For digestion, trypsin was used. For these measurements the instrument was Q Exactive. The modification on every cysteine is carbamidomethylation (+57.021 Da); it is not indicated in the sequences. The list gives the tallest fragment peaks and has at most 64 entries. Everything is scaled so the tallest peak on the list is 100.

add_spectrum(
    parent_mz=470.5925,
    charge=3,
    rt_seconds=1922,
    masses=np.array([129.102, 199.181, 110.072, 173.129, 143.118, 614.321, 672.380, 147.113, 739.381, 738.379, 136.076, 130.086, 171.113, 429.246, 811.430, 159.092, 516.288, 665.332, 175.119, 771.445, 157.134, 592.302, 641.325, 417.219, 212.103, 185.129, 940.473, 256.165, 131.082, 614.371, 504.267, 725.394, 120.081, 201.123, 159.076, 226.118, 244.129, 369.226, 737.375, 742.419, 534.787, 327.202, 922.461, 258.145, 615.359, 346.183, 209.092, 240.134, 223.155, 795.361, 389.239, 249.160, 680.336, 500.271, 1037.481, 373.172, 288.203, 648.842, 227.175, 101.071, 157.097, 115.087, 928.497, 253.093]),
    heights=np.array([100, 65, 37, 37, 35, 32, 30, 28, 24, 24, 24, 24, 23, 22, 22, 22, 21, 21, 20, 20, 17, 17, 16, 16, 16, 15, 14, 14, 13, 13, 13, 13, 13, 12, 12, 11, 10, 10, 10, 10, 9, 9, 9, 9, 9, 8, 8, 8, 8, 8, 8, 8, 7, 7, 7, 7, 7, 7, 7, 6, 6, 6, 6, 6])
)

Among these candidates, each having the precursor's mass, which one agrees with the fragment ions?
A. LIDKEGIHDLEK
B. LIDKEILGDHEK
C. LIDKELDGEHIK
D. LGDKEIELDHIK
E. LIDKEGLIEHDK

A: LIDKEGIHDLEK.

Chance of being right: 99%
Interpreted peaks:
147.113  y1
389.239  y3
504.267  y4
641.325  y5
811.430  y7
940.473  y8
534.787  y9²⁺
592.302  y10²⁺
648.842  y11²⁺
227.175  b2
129.102  y1-H2O
130.086  y1-NH3
258.145  y2-H2O
922.461  y8-H2O
199.181  a2
373.172  internal-DKE
110.072  imm H